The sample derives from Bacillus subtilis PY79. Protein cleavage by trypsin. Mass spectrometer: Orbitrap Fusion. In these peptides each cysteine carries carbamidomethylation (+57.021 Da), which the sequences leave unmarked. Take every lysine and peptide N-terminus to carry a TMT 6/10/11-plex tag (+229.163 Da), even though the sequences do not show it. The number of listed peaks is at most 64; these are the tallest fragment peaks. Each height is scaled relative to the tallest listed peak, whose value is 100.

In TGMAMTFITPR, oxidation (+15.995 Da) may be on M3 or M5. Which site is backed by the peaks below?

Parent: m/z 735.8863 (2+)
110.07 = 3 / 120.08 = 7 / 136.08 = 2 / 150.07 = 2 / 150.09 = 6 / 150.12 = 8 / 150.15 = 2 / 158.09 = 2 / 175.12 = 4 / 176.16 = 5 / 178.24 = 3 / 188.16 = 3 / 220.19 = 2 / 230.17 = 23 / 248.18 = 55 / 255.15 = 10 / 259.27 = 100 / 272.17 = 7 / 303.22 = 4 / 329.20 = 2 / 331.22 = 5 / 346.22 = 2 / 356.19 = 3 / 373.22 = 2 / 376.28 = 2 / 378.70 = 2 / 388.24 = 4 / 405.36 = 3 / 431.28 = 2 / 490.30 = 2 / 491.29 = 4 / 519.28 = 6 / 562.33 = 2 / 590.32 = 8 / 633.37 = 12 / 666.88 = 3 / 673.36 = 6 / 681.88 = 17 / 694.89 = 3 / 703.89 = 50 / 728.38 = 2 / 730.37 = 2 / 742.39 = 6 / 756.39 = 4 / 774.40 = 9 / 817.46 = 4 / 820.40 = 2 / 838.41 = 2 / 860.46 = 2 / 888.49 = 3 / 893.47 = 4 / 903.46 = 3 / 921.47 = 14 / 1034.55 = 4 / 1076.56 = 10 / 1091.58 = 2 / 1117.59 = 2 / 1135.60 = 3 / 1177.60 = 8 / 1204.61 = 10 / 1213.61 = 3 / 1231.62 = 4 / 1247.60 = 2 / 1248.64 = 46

Modified at M5: TGMAM[+15.9949]TFITPR. Compatible with b3 at 519.28 and b4 at 590.32: M5. Not compatible: M3.

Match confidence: 99%
Fragment ions: 703.89 = precursor-CH4SO²⁺ | 230.17 = cleaved tag | 921.47 = b7-CH4SO | 633.37 = y5 | 255.15 = y2-NH3 | 1076.56 = y10-CH4SO | 774.40 = b6-CH4SO | 590.32 = b4 | 272.17 = y2 | 120.08 = imm(F) | 519.28 = b3 | 673.36 = b5-CH4SO | 331.22 = b1 | 303.22 = a1 | 817.46 = y7-CH4SO | 175.12 = y1 | 1034.55 = b8-CH4SO | 491.29 = a3 | 388.24 = b2 | 356.19 = y3-NH3 | 1135.60 = b9-CH4SO | 888.49 = y8-CH4SO | 373.22 = y3 | 158.09 = y1-NH3 | 562.33 = a4 | 838.41 = b6 | 820.40 = b6-H2O